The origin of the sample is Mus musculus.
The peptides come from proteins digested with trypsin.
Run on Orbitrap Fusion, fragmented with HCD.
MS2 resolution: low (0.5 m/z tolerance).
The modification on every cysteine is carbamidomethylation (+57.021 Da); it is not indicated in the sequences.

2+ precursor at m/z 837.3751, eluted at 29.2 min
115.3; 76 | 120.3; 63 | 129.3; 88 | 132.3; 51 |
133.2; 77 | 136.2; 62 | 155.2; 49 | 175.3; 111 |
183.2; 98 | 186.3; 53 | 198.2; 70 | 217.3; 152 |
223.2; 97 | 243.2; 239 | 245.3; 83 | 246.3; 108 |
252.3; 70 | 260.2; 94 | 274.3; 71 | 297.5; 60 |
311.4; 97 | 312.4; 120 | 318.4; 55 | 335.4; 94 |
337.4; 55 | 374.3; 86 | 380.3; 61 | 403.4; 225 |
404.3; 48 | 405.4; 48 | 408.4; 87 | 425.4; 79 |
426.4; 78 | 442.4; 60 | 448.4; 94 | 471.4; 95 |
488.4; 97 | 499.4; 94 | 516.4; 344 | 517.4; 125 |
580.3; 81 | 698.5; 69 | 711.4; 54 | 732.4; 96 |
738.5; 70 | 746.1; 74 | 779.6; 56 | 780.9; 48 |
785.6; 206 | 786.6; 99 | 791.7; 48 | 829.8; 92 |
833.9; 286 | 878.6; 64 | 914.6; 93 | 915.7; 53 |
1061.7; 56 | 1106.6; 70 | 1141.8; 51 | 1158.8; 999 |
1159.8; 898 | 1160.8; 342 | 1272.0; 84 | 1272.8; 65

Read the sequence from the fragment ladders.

Precursor neutral mass is 1672.736 Da (m/z 837.3751, charge state 2+).

Start at 19.018 (water plus a proton) and follow the y series from the C-terminus:
y1 175.3: +156.3 = R
y2 335.4: +160.1 = C(+57.02)
y3 448.4: +113.0 = L/I
y5 698.5: +250.1 = a gap (could be H + L/I, or S + Y, in either order)
y6 785.6: +87.1 = S
y7 914.6: +129.0 = E
y8 1061.7: +147.1 = F
y9 1158.8: +97.1 = P
y10 1272.0: +113.2 = L/I
Delta (MH+ - last y): 401.7 = a gap (residues unknown)

b series (read from the N-terminus; start 1.007, a proton):
b? 115.3: +114.3 = tentatively N, or G + G
b? 243.2: +127.9 = K/Q
b? 403.4: +160.2 = C(+57.02)
b? 516.4: +113.0 = L/I

Reading, N- to C-terminus: <114.3>(K/Q)CLPFES<250.1>LCR (unresolved stretches are given as masses). Mass does not tell L from I, so L stands for either.

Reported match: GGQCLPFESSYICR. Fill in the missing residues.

Gap 114.3 -> GG (114.043)
Gap 250.1 -> SY (250.095)
Calculated mass 1672.734 Da; observed 1672.736 Da.

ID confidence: 0.99
Fragment ions: [(175.3, "y1 +R"), (335.4, "y2 +C"), (448.4, "y3 +I"), (698.5, "y5 +SY"), (785.6, "y6 +S"), (914.6, "y7 +E"), (1061.7, "y8 +F"), (1158.8, "y9 +P"), (1272.0, "y10 +L"), (115.3, "b2 +GG"), (243.2, "b3 +Q"), (403.4, "b4 +C"), (516.4, "b5 +L"), (318.4, "y2-17"), (1141.8, "y9-17"), (499.4, "b5-17"), (488.4, "a5"), (120.3, "Imm-F"), (136.2, "Imm-Y"), (404.3, "b4 M+1"), (517.4, "b5 M+1"), (786.6, "y6 M+1"), (915.7, "y7 M+1"), (1159.8, "y9 M+1"), (1272.8, "y10 M+1")]